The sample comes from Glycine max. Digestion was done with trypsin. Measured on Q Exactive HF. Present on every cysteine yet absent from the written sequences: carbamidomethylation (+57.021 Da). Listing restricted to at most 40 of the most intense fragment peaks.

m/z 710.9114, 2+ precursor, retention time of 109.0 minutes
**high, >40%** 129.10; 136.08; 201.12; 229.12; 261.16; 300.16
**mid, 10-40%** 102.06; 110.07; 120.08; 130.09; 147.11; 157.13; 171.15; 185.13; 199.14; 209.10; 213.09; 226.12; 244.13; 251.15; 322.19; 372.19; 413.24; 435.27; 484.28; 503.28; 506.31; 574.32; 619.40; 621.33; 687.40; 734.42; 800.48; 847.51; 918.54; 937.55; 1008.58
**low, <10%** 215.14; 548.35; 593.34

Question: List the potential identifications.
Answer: DIALAHILALENK
Estimated confidence: 0.99

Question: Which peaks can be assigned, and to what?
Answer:
* 201.12 = a2
* 129.10 = y1-H2O
* 229.12 = b2
* 300.16 = b3
* 261.16 = y2
* 147.11 = y1
* 110.07 = immonium H
* 621.33 = b6
* 687.40 = y6
* 734.42 = b7
* 130.09 = y1-NH3
* 322.19 = int. LAH
* 918.54 = b9
* 937.55 = y8
* 435.27 = int. LAHI
* 1008.58 = y9
* 800.48 = y7
* 185.13 = int. IA
* 847.51 = b8
* 372.19 = y3-H2O
* 244.13 = y2-NH3
* 574.32 = y5
* 413.24 = b4
* 503.28 = y4
* 209.10 = int. AH
* 102.06 = immonium E
* 251.15 = int. HI
* 157.13 = int. IA-CO
* 484.28 = b5
* 593.34 = a6

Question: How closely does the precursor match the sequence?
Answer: By calculation the m/z is 710.9116, which means an error of -0.2 ppm.